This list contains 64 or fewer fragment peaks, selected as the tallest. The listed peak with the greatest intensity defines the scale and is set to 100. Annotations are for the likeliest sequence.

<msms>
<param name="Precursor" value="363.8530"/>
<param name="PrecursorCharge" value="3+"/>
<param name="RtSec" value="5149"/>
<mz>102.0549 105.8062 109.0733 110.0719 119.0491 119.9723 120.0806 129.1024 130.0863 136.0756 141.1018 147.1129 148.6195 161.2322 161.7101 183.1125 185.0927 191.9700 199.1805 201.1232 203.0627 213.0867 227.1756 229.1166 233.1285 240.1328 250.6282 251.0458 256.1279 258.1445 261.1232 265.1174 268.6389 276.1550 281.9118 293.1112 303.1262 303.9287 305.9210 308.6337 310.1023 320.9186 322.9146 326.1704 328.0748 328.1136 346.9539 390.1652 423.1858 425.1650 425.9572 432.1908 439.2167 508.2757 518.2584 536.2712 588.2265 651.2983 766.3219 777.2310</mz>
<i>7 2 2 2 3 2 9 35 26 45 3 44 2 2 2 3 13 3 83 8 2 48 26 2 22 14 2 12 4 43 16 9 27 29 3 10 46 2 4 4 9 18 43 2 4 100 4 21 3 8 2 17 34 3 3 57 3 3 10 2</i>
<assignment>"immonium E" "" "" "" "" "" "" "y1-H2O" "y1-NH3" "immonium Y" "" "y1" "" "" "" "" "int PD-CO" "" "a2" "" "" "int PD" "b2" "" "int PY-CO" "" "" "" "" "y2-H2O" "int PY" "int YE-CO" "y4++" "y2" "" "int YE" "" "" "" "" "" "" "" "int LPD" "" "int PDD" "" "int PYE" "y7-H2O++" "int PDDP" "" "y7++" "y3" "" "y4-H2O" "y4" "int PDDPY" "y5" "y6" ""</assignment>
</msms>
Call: LLPDDPYEK - 0.99
Molecular formula: C50H76N10O17; Precursor mass error: -1.7 ppm; Share of listed intensity explained: 77%; Protein match: Glutathione S-transferase omega-1 (GSTO1, P78417); Protein positions: 102-110; Protein's organism: Homo sapiens; Measured neutral mass: 1088.537 Da; Residues the ladder does not order: none

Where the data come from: The sample under study is from Homo sapiens. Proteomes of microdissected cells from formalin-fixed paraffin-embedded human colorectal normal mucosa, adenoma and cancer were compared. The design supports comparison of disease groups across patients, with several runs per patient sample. The sample: material: colorectal tissue, microdissected cells (FFPE); clinical group: adenoma. The digestion used trypsin. Frag. method: HCD.